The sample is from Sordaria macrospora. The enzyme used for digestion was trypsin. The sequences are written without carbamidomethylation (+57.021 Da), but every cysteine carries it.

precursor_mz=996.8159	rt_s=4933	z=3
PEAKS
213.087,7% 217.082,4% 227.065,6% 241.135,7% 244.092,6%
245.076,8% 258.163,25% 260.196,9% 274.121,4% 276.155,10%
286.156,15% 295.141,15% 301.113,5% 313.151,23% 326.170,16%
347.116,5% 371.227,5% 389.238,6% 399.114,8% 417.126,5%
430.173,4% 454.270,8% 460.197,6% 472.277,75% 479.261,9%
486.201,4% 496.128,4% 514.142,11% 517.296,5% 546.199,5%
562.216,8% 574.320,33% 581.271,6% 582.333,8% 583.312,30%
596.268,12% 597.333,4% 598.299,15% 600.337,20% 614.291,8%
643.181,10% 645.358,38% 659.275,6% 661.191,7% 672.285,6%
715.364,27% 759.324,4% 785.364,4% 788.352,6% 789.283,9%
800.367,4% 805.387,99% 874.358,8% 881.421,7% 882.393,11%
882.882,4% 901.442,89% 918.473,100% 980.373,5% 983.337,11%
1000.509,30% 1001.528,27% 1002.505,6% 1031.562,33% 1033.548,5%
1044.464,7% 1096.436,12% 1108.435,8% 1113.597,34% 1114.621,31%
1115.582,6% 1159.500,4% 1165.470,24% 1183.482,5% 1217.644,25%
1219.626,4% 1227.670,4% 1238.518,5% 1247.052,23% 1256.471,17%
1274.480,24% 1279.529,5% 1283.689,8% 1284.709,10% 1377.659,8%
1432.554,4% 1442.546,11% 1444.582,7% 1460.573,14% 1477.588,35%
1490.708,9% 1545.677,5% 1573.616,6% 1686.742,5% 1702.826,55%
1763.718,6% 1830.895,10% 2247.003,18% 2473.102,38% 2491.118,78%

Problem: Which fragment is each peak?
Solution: 901.442 = y7, 472.277 = y4, 1113.597 = y9, 1000.509 = y8, 583.312 = y5-NH3, 715.364 = y6, 258.163 = a2, 313.151 = internal PTN, 600.337 = y5, 326.170 = internal PVE, 286.156 = b2, 295.141 = internal PTN-H2O, 598.299 = b5, 596.268 = internal PTNPGE, 276.155 = y2, 454.270 = y4-H2O, 562.216 = internal PGEYD, 1283.689 = y11, 881.421 = b8, 581.271 = b5-NH3, 301.113 = internal DQG, 430.173 = internal WDQ, 1159.500 = b10

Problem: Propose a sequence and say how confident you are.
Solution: WVPTNPGEYDTTTDQGILVWDQPVEK [99%]

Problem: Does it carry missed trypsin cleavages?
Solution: None were missed.

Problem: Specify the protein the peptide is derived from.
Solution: Phosphatidylethanolamine N-methyltransferase (SMACR_03788, A0A8S9A0Q1), residues 766 to 791.